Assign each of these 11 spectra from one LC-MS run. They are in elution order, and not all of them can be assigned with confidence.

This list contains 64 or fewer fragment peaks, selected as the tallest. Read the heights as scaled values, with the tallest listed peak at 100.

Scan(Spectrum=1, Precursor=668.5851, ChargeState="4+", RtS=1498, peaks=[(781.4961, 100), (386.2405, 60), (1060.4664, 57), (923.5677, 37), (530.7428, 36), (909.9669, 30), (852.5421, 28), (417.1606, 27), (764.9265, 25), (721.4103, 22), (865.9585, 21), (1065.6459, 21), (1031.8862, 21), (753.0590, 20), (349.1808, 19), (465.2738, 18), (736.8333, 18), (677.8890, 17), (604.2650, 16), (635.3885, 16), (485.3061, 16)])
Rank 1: AEDTPPATASSDSSSTTAAAAPAKVPAAK (90%)
Precursor neutral mass: 2670.311 Da
Labelled peaks:
386.24 → y4
417.16 → b4
485.31 → y5
677.89 → y15++
721.41 → y16++
764.93 → y17++
781.50 → y8
852.54 → y9
865.96 → y19++
923.57 → y10
1065.65 → y12

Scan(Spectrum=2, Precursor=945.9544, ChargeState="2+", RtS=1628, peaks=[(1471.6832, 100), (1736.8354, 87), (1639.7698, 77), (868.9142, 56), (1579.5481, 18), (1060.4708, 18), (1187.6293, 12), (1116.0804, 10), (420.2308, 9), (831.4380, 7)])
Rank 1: GPPPAPSGGLPGTDNSDQAR (60%) / something unlisted (40%)
Precursor neutral mass: 1889.894 Da
Labelled peaks:
420.23 → b5
831.44 → b10
868.91 → y18++
1060.47 → y10
1471.68 → y15
1639.77 → y17
1736.84 → y18

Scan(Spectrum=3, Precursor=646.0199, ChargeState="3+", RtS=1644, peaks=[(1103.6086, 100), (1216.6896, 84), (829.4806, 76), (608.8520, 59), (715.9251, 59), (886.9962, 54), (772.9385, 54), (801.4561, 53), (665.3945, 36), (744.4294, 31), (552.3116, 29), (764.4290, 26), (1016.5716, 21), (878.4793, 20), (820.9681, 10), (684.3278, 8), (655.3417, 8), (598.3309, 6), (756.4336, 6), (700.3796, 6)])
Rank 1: YDLNTIISSK(+57.02)PKDEKK (25%) / YDLNTIISSKPK(+57.02)DEKK (20%) / YDLNTIISSKPKDEK(+57.02)K (20%) / something unlisted (35%)
The doubt is over which residue is modified.
Precursor neutral mass: 1935.038 Da
Labelled peaks, taking the likeliest candidate:
552.31 → y9++
608.85 → y10++
665.39 → y11++
700.38 → b12-H2O++
715.93 → y12++
744.43 → y6
764.43 → y13-NH3++
772.94 → y13++
820.97 → y14-NH3++
829.48 → y14++
878.48 → y15-NH3++
887.00 → y15++
1016.57 → y8
1103.61 → y9
1216.69 → y10

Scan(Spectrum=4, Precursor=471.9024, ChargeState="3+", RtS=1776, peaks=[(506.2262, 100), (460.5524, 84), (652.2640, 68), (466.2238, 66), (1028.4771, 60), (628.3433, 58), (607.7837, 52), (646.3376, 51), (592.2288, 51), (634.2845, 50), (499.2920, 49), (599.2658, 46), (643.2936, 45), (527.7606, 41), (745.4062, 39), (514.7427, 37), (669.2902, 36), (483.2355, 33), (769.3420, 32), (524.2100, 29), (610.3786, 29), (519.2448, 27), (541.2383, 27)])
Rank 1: KAWPYVQNDLR with an aluminium ion in place of three protons (+23.958 Da) (unlocalised) (90%)
Precursor neutral mass: 1412.685 Da
Labelled peaks:
466.22 → precursor-NH3+++
506.23 → y8-NH3++
514.74 → y8++
524.21 → y4-NH3
541.24 → y4
599.27 → y9-NH3++
607.78 → y9++
646.34 → b5
652.26 → y5-NH3
669.29 → y5
745.41 → b6
1028.48 → y8

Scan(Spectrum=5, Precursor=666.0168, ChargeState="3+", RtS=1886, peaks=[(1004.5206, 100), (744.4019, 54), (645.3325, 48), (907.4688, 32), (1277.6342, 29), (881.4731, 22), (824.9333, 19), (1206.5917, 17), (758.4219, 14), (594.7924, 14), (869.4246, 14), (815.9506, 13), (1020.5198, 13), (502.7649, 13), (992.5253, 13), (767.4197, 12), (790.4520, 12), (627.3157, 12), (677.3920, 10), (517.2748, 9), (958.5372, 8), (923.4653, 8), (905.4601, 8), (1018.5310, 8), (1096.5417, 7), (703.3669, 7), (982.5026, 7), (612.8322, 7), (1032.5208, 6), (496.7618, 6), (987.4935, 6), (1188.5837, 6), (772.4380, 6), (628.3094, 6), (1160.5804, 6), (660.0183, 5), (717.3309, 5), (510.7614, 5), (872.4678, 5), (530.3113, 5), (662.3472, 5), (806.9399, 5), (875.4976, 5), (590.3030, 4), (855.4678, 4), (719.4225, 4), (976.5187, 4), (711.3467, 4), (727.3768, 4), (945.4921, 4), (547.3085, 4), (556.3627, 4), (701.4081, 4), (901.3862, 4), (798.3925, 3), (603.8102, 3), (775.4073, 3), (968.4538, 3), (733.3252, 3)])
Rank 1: SFIDKKAW(+15.99)PYVQNDLR (75%) / something unlisted (25%)
Precursor neutral mass: 1995.029 Da
Labelled peaks:
496.76 → b8++
502.76 → y8++
517.27 → y4
530.31 → internal KKAW(+15.99)
594.79 → y9-H2O++
603.81 → y9++
627.32 → y5-H2O
628.31 → y5-NH3
645.33 → y5
660.02 → precursor-H2O+++
701.41 → b6-H2O
703.37 → y11++
719.42 → b6
727.38 → y6-NH3
744.40 → y6
758.42 → y12-H2O++
767.42 → y12++
772.44 → b7-H2O
790.45 → b7
824.93 → y13++
872.47 → y14-H2O++
881.47 → y14++
907.47 → y7
987.49 → y8-NH3
992.53 → b8
1004.52 → y8
1188.58 → y9-H2O
1206.59 → y9
1277.63 → y10

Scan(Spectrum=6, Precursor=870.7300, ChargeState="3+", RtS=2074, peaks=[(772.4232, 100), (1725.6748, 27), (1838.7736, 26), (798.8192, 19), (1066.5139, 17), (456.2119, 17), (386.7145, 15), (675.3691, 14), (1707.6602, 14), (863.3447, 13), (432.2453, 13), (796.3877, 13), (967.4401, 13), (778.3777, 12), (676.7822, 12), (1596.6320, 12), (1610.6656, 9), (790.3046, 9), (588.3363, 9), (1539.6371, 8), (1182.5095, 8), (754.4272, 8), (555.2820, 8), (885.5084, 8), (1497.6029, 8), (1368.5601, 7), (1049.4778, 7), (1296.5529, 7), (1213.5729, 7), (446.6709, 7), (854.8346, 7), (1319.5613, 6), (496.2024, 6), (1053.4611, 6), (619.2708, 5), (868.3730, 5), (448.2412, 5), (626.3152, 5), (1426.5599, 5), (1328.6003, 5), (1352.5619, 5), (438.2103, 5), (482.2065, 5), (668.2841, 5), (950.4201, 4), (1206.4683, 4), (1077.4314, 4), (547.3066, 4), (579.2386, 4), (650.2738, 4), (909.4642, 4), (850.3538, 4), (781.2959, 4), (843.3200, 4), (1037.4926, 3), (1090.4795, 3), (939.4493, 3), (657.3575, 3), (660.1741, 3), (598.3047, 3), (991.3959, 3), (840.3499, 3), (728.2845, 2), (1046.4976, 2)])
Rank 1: NNAGYPHNVVFDEDEIPSGVDVAK plus an aluminium ion in place of three protons (+23.958 Da), site not determined (40%) / something unlisted (60%)
Precursor neutral mass: 2609.168 Da
Labelled peaks:
386.71 → y8++
432.25 → y4
456.21 → internal PSGVD
555.28 → internal PSGVDV
588.34 → y6
657.36 → y7-H2O
675.37 → y7
676.78 → b12++
772.42 → y8
790.30 → b14-NH3++
798.82 → b14++
850.35 → b8-H2O
854.83 → b15-NH3++
863.34 → b15++
868.37 → b8
885.51 → y9
939.45 → a9
950.42 → b9-NH3
967.44 → b9
1049.48 → b10-NH3
1066.51 → b10
1213.57 → b11
1352.56 → b12
1596.63 → b14
1707.66 → b15-H2O
1725.67 → b15
1838.77 → b16

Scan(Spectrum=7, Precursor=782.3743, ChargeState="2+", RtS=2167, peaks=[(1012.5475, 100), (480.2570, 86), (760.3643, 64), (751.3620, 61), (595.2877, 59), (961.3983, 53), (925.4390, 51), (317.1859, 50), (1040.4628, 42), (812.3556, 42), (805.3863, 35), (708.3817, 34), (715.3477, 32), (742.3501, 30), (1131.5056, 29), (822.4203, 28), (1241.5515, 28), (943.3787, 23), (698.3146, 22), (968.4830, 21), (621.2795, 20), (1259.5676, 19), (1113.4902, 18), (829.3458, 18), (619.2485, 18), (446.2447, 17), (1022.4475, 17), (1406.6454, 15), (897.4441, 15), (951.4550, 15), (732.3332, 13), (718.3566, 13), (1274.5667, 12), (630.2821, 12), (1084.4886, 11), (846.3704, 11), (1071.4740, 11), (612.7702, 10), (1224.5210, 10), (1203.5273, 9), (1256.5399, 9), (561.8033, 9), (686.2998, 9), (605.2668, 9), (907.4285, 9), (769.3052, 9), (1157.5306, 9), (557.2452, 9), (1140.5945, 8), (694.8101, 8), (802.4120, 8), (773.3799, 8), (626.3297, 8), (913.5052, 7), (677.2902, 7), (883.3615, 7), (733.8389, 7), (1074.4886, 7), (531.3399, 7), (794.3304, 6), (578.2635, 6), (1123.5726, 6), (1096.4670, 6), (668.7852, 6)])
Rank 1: LFQTIDNLDYAAR with an aluminium ion in place of three protons (+23.958 Da) (unlocalised) (90%)
Precursor neutral mass: 1562.734 Da
Labelled peaks:
480.26 → y4
578.26 → y5-NH3
595.29 → y5
708.38 → y6
742.35 → b6
773.38 → precursor-H2O++
805.39 → y7-NH3
822.42 → y7
943.38 → y8-H2O
951.46 → b8-H2O
961.40 → y8
1074.49 → y9
1084.49 → b9
1157.53 → y10-H2O

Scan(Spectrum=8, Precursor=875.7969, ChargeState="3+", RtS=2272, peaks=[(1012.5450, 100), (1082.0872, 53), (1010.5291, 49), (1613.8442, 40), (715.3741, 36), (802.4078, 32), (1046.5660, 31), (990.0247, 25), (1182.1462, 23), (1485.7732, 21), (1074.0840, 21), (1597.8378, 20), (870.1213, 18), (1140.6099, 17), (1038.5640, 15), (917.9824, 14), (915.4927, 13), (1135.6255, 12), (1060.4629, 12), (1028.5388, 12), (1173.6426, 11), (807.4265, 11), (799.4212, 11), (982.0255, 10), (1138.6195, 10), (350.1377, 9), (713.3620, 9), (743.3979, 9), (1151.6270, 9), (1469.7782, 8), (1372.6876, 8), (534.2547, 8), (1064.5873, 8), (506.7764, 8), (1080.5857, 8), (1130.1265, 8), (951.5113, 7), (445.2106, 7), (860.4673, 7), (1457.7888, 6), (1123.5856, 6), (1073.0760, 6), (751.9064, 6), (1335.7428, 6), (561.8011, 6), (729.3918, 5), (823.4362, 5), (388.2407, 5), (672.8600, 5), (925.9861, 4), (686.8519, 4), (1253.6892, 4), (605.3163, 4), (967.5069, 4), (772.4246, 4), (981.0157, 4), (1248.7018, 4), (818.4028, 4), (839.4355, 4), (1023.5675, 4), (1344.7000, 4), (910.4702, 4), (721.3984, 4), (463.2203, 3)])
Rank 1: none found
Precursor neutral mass: 2624.369 Da

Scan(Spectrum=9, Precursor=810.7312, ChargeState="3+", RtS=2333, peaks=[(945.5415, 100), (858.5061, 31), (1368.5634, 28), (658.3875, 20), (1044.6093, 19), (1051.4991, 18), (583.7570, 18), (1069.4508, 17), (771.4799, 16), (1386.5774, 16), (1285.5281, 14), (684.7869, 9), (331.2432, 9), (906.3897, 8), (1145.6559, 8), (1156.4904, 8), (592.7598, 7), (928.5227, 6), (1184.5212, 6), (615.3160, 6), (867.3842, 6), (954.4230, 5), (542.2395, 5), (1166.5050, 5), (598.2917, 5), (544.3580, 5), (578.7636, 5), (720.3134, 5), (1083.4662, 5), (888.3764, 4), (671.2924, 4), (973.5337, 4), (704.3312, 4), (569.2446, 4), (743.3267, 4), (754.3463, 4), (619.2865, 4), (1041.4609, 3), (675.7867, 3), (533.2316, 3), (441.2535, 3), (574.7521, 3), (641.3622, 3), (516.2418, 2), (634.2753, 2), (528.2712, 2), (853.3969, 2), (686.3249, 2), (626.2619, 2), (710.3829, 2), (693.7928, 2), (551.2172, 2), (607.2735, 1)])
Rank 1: S(+27.99)SPDAEKYYSETVSSLNNVLAK (15%) / SS(+27.99)PDAEKYYSETVSSLNNVLAK (15%) / (+27.99)-SSPDAEKYYSETVSSLNNVLAK (5%) / something unlisted (65%)
The doubt is over which residue is modified.
Precursor neutral mass: 2429.172 Da
Labelled peaks, taking the likeliest candidate:
641.36 → y6-NH3
658.39 → y6
684.79 → b12-H2O++
693.79 → b12++
704.33 → internal PDAEKY
743.33 → b7
771.48 → y7
858.51 → y8
888.38 → b8-H2O
906.39 → b8
928.52 → y9-NH3
945.54 → y9
1041.46 → b19-H2O++
1044.61 → y10
1069.45 → b9
1145.66 → y11
1156.49 → b10
1285.53 → b11
1368.56 → b12-H2O
1386.58 → b12

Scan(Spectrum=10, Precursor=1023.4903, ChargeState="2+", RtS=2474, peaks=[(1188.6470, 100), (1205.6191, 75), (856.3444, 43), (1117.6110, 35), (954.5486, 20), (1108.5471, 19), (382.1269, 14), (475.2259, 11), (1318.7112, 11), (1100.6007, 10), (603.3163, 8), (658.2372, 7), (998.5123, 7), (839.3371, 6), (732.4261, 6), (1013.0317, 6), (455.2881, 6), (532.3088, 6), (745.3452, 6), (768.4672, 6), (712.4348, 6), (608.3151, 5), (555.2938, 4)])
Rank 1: KLIDQLGWYAPTFESM(+15.99)E selected as M+2 (80%) / something unlisted (20%)
Precursor neutral mass: 2044.966 Da (M+2 peak)
Labelled peaks:
382.13 → y3
658.24 → y5
768.47 → b7
856.34 → y7
954.55 → b8
1117.61 → b9
1188.65 → b10

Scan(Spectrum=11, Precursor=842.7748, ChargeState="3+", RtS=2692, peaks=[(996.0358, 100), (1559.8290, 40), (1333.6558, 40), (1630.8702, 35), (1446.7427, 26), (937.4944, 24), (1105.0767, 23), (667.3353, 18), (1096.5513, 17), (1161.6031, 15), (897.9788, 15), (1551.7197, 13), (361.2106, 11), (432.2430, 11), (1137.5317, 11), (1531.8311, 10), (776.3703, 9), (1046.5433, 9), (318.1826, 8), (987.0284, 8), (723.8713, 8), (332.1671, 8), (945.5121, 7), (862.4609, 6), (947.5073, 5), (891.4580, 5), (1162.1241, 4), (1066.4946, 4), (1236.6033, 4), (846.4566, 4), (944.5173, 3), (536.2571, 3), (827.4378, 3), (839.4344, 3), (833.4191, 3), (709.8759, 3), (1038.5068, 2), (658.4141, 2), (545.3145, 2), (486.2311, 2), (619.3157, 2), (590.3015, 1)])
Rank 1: GFIW(+31.99)PVAAYREFLNGDLIAKDV (40%) / something unlisted (60%)
Precursor neutral mass: 2525.303 Da
Labelled peaks:
318.18 → b3
361.21 → y3
432.24 → y4
536.26 → b4
658.41 → y6
862.46 → y15++
897.98 → y16++
944.52 → y9
947.51 → y17++
987.03 → y18-H2O++
996.04 → y18++
1096.55 → y19-NH3++
1105.08 → y19++
1161.60 → y20++

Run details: Origin (species): Arabidopsis thaliana. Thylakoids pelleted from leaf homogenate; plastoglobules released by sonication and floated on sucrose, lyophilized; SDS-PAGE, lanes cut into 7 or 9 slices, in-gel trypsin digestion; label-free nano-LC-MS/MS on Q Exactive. Sample conditions: strain: Col-0; time: 2.5 weeks growth; medium: soil, 16 hour photoperiod. The digest was prepared with trypsin. Mass spectrometer used: Q Exactive.